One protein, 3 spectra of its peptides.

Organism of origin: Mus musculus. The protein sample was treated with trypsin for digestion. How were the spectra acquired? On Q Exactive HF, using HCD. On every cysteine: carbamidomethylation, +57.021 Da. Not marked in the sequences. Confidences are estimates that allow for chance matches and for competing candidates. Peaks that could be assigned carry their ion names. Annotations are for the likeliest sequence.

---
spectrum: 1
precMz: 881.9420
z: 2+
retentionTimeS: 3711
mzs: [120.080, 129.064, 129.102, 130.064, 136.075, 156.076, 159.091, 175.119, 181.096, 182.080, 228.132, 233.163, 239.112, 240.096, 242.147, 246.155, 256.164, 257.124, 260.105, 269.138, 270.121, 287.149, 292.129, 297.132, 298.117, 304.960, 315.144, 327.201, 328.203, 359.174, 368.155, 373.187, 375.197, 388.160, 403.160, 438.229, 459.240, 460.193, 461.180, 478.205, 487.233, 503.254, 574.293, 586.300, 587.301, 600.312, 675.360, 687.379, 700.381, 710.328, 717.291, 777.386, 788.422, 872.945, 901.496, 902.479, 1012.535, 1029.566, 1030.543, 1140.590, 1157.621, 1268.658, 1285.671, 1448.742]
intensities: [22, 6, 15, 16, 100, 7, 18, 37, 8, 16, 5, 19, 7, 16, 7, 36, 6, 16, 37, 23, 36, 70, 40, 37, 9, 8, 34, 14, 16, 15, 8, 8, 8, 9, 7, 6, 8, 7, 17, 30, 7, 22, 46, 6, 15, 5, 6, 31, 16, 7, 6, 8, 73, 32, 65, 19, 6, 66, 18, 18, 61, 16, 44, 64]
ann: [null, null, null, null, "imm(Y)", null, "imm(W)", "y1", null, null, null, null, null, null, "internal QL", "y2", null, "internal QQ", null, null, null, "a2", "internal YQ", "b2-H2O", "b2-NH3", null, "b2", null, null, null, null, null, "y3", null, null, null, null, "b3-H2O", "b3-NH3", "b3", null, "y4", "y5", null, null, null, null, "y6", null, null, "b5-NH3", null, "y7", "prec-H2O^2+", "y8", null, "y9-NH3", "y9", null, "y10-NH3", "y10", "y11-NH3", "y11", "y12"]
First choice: QWYQQQLTLAQEAR
Match probability: 0.99

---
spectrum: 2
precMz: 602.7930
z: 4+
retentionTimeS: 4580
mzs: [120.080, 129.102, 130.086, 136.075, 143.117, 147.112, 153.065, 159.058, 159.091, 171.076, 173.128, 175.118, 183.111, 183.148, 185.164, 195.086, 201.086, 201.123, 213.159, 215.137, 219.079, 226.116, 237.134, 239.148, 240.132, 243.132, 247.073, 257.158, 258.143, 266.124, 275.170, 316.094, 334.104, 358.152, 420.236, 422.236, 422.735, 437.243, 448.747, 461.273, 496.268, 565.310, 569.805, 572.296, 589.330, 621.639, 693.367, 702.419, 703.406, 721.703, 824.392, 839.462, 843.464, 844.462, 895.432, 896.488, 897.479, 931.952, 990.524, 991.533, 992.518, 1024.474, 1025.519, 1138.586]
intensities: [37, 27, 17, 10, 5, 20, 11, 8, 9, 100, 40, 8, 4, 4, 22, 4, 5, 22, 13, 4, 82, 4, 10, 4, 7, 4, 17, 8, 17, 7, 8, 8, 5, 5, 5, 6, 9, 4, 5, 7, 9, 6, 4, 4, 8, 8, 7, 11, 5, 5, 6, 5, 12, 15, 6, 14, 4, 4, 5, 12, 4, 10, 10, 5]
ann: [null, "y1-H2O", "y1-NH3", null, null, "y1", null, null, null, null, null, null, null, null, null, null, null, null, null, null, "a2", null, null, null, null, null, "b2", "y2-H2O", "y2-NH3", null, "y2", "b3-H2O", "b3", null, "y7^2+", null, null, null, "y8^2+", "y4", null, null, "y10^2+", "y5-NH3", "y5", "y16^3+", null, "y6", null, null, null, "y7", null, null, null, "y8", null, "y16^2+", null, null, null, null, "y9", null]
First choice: DMSLVHQQMAELEGHLQSVQK
Match probability: 0.99

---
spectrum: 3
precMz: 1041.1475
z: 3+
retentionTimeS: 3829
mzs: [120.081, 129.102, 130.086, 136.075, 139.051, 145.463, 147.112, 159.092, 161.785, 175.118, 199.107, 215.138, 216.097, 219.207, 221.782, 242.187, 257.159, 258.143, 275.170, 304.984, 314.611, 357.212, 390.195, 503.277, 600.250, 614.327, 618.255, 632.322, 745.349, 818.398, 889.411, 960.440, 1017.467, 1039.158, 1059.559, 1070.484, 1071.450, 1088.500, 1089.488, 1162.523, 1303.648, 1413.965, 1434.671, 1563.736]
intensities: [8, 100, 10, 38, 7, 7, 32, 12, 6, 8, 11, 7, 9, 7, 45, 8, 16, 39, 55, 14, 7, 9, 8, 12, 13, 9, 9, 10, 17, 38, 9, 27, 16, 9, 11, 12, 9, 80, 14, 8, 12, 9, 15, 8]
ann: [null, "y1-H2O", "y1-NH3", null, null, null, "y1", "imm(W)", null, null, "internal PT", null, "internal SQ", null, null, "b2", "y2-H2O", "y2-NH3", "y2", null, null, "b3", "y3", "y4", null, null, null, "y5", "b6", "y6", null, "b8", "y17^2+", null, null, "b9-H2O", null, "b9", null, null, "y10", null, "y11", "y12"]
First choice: KLDEQMSQQPTGSQEMEDLKWELDQK
Match probability: 0.99

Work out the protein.
Golgin subfamily A member 3 (Golga3, P55937).

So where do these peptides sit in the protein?
QWYQQQLTLAQEAR (572-585), DMSLVHQQMAELEGHLQSVQK (903-923), KLDEQMSQQPTGSQEMEDLKWELDQK (1267-1292).

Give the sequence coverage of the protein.
The covered part amounts to 61 of 1487 residues (4%).